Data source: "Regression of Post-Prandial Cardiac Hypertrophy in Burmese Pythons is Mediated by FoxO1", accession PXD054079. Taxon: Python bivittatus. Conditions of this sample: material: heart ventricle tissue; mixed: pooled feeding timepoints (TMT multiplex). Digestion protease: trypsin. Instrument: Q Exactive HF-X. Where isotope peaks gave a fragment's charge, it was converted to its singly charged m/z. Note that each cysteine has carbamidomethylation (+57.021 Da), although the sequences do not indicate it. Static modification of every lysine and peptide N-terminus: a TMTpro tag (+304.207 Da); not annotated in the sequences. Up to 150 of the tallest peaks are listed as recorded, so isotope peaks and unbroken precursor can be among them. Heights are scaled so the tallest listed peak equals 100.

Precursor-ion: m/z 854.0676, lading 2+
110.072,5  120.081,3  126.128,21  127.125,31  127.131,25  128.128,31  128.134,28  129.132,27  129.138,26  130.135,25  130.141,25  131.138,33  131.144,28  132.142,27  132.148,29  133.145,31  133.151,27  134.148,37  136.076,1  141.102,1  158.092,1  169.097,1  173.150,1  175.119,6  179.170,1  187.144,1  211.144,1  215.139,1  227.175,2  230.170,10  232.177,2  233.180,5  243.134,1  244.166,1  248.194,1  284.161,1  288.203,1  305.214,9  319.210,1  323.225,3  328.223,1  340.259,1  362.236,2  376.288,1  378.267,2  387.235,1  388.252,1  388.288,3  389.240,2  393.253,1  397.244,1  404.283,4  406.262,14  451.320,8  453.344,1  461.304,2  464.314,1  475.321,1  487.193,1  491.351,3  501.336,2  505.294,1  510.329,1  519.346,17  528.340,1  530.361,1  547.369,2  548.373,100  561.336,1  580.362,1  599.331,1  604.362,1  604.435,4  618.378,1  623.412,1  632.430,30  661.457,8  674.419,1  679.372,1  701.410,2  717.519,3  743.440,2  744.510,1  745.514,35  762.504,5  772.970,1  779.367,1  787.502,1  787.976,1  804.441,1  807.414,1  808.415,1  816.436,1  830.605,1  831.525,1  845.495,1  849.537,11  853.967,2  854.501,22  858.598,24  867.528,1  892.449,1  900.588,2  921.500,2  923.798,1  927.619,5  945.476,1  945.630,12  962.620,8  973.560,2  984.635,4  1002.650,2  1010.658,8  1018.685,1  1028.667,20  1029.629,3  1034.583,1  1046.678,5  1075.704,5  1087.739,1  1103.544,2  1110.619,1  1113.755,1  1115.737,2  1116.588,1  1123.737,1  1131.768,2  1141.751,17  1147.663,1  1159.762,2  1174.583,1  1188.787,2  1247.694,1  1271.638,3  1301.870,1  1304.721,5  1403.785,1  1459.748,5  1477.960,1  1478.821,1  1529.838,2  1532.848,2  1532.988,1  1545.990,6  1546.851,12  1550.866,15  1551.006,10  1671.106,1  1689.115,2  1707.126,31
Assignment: TLLLLSTIPK
Estimated probability: 99%
Mods: only the fixed ones
Theoretical neutral mass: 1706.1203 Da
Precursor mass error: +0.2 ppm
Bonds covered: 9 of 9
Protein match: Glucocorticoid receptor (NR3C1, A0A9F2R432)
Protein positions: 217-226
Species: Python bivittatus
Precursor neutral mass: 1706.121 Da
Matched peaks:
reporter	126.128
reporter	127.125
reporter	127.131
reporter	128.128
reporter	128.134
reporter	129.132
reporter	129.138
reporter	130.135
reporter	130.141
reporter	131.138
reporter	131.144
reporter	132.142
reporter	132.148
reporter	133.145
reporter	133.151
reporter	134.148
internal-TI-CO	187.144
internal-IP	211.144
internal-TI	215.139
internal-LL	227.175
intact tag	305.214
internal-LLL	340.259
a1	378.267
b1	406.262
y1	451.320
internal-LLLL	453.344
a2	491.351
b2-H2O	501.336
b2	519.346
y2-H2O	530.361
y2	548.373
a3	604.435
b3	632.430
y3	661.457
a4	717.519
b4	745.514
y4	762.504
a5	830.605
y5-H2O	831.525
y5	849.537
b5	858.598
b6-H2O	927.619
b6	945.630
y6	962.620
a7	1018.685
b7-H2O	1028.667
b7	1046.678
y7	1075.704
a8	1131.768
b8-H2O	1141.751
b8	1159.762
y8	1188.787
y9	1301.870
precursor	1707.126